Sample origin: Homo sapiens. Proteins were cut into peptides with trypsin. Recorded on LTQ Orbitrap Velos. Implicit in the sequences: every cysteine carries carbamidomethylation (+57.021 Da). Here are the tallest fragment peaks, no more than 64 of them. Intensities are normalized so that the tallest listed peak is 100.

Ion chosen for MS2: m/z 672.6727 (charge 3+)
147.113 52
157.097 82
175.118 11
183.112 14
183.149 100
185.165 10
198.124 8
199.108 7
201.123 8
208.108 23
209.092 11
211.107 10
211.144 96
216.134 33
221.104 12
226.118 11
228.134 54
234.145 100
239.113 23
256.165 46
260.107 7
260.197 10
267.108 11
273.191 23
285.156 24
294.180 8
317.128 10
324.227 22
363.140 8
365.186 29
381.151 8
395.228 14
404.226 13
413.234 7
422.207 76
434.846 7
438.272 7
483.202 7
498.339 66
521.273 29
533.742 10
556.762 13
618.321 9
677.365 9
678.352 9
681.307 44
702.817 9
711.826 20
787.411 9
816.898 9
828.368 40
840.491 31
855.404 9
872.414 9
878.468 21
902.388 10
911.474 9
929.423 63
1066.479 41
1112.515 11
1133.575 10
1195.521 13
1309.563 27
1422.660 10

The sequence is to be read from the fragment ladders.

Neutral precursor mass: 2014.996 Da, from m/z 672.6727 at charge 3+.

y ladder from the C-terminus, baseline water + proton = 19.018:
y1 147.113: +128.095 = K
y2 234.145: +87.032 = S
y3 365.186: +131.041 = M
y4 422.207: +57.021 = G
y5 521.273: +99.066 = V
y6 681.307: +160.034 = C(+57.02)
y7 828.368: +147.061 = F
y8 929.423: +101.055 = T
y9 1066.479: +137.056 = H
y10 1195.521: +129.042 = E
y11 1309.563: +114.042 = N
y12 1422.660: +113.097 = L/I
Mass difference, last y ion to MH+: 593.34 = an unresolved gap

With a proton (1.007) as the starting point, the b ladder from the N-terminus reads:
b? 157.097: +156.090 = perhaps R, or G + V (order unknown)
b? 256.165: +99.068 = V

Given the precursor mass, the b ion at 256.165 and the y ion at 1422.660 break bonds that are 338.19 apart: an unresolved gap

What the steps support is [gap 156.090]V[gap 338.19]LNEHTFCVGMSK; they leave the rest open. Mass does not tell L from I, so L stands for either.

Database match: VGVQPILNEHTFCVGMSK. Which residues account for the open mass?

- VG: calculated 156.090, observed 156.090
- QPI: calculated 338.195, observed 338.19
Peptide mass: 2014.997 Da (calculated).

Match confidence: 0.99
Annotated peaks: 147.113 = y1, 234.145 = y2, 365.186 = y3, 422.207 = y4, 521.273 = y5, 681.307 = y6, 828.368 = y7, 929.423 = y8, 1066.479 = y9, 533.742 = y9++, 1195.521 = y10, 1309.563 = y11, 1422.660 = y12, 711.826 = y12++, 816.898 = y14++, 157.097 = b2, 256.165 = b3, 216.134 = y2-H2O, 702.817 = y12-H2O++, 872.414 = y15-NH3++, 183.149 = PI-CO internal, 198.124 = QP-CO internal, 211.144 = PI internal, 221.104 = HT-H2O internal, 226.118 = QP internal, 228.134 = VQ internal, 239.113 = HT internal, 260.107 = CV internal, 267.108 = EH internal, 285.156 = GVQ internal, 317.128 = CVG internal, 324.227 = PIL internal, 363.140 = NEH-H2O internal, 381.151 = NEH internal, 438.272 = VQPI internal